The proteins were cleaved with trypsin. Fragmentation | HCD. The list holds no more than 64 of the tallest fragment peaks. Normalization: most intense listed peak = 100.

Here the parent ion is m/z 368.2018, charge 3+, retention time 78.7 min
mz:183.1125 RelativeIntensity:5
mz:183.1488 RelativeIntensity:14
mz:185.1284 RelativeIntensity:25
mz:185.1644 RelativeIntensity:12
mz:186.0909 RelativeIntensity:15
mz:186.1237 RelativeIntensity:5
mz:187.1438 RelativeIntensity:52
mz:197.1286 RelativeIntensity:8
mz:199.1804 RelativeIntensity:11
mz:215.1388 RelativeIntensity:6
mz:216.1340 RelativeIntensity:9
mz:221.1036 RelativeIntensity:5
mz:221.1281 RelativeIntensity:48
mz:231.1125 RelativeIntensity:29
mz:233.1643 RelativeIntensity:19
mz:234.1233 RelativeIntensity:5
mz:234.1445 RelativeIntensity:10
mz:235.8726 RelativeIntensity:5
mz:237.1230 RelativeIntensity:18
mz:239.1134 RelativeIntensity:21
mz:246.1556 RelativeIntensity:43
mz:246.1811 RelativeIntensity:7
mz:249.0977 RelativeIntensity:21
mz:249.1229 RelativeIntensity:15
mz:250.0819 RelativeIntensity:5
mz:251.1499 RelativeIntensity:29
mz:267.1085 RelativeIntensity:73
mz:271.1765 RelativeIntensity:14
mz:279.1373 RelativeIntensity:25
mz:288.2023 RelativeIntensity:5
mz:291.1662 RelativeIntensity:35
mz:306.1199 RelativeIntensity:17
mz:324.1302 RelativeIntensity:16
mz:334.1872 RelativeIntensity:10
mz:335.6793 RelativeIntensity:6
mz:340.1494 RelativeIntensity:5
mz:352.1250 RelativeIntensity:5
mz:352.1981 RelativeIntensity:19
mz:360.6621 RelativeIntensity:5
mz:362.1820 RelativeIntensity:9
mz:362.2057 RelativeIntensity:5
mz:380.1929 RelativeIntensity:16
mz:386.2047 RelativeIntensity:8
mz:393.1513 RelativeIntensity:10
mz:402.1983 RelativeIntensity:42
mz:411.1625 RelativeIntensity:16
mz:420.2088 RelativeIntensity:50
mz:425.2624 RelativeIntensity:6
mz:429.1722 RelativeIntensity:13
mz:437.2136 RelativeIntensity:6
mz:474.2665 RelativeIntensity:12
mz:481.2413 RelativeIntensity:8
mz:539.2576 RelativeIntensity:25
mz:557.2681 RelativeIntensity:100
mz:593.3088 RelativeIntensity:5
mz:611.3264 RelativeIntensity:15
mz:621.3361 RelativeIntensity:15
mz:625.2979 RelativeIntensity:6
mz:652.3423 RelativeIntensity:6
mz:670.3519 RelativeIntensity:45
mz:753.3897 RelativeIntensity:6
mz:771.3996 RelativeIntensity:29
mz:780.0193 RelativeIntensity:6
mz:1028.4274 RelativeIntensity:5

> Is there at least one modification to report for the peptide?
None.

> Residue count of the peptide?
10 residues in total.

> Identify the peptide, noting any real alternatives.
AIFTIHEGSK, 99%

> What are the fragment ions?
234.1445  y2 +SK
291.1662  y3 +G
420.2088  y4 +E
557.2681  y5 +H
279.1373  y5++
670.3519  y6 +I
335.6793  y6++
771.3996  y7 +T
386.2047  y7++
185.1284  b2 +AI
216.1340  y2-H2O
402.1983  y4-H2O
539.2576  y5-H2O
652.3423  y6-H2O
753.3897  y7-H2O
306.1199  int HEG-H2O
324.1302  int HEG
334.1872  int TIH-H2O
352.1981  int TIH
362.1820  int IHE-H2O
362.2057  int IFT
380.1929  int IHE
411.1625  int HEGS
437.2136  int IHEG
481.2413  int TIHE

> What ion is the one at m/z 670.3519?
m/z 670.3519, ion y6, the last 6 residues (IHEGSK), charge 1+.